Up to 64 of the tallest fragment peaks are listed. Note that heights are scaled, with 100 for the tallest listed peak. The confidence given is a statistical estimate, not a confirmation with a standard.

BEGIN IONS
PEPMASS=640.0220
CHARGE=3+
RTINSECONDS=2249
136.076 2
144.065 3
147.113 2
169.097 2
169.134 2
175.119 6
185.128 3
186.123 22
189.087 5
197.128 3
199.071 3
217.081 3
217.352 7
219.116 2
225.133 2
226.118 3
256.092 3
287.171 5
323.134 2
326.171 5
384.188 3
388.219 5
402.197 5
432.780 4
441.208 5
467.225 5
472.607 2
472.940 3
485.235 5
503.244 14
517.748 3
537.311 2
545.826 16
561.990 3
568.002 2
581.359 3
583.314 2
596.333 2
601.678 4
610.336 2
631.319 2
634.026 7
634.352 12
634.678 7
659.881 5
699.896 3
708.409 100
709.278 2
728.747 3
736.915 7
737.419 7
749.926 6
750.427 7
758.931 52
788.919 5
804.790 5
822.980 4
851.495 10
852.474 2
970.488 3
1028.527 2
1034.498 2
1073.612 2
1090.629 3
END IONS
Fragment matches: int. PV-CO at 169.13, y1 at 175.12, int. AI at 185.13, int. GK at 186.12, a2 at 189.09, int. PV at 197.13, b2-H2O at 199.07, b2 at 217.08, b3-H2O at 256.09, int. TGK at 287.17, int. PVE at 326.17, b4-H2O at 384.19, int. TGKT at 388.22, b4 at 402.20, y7^2 at 432.78, b5-H2O at 485.24, b5 at 503.24, y9-NH3^2 at 537.31, y9^2 at 545.83, y4 at 581.36, y16^3 at 601.68, y11^2 at 659.88, y12-NH3^2 at 699.90, y12^2 at 708.41, y13-H2O^2 at 749.93, y13-H2O^2 M+1 at 750.43, y13^2 at 758.93, y14^2 at 822.98, y15^2 at 851.50, y9-NH3 at 1073.61
Best match: DTGKTPVEPEVAIHRIR [99%]
Theoretical neutral mass: 1917.0432 Da | Error: +0.5 ppm | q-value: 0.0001 | Source protein: Small ribosomal subunit protein uS10 (Rps20, P60867) | Species: Mus musculus | Neutral mass: 1917.044 Da | Order not shown by the fragments: V7-E8, P9-E10, V11-I13, H14-I16

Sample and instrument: Organism of origin: Mus musculus. Sample details: strain: NRAS-mutated mouse melanoma cells; material: cultured melanoma cells; medium: HAM F-12 with 10% fetal bovine serum; extract: anti-ARAF immunoprecipitation, on-bead tryptic digest. Digested with trypsin. The measurements used Q Exactive HF-X as the mass spectrometer and HCD for fragmentation.